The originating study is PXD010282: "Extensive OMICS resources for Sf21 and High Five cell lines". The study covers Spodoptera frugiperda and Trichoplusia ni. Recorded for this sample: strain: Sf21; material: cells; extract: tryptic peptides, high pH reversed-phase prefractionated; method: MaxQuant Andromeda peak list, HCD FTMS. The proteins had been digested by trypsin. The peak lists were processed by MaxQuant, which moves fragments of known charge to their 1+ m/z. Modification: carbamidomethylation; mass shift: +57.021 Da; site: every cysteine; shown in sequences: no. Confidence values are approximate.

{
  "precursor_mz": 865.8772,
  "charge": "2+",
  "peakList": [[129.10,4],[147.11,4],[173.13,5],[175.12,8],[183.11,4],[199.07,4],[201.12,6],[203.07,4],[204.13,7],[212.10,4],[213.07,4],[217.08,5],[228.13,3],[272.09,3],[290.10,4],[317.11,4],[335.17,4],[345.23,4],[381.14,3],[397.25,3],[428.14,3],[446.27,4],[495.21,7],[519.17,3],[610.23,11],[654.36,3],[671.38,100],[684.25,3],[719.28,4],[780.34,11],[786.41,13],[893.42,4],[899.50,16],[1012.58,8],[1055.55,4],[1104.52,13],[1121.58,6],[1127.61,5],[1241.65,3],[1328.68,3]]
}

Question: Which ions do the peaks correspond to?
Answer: [(129.10, "y1-H2O"), (147.11, "y1"), (204.13, "y2"), (335.17, "y3"), (381.14, "b4-H2O"), (495.21, "y4"), (780.34, "y7"), (893.42, "y8"), (1104.52, "y10")]

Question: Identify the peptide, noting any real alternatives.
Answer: (-17.03)-QASENNPNLGIDCMGK 99%

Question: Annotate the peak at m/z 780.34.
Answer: m/z 780.34 = y7; the last 7 residues (GIDCMGK), charge 1+.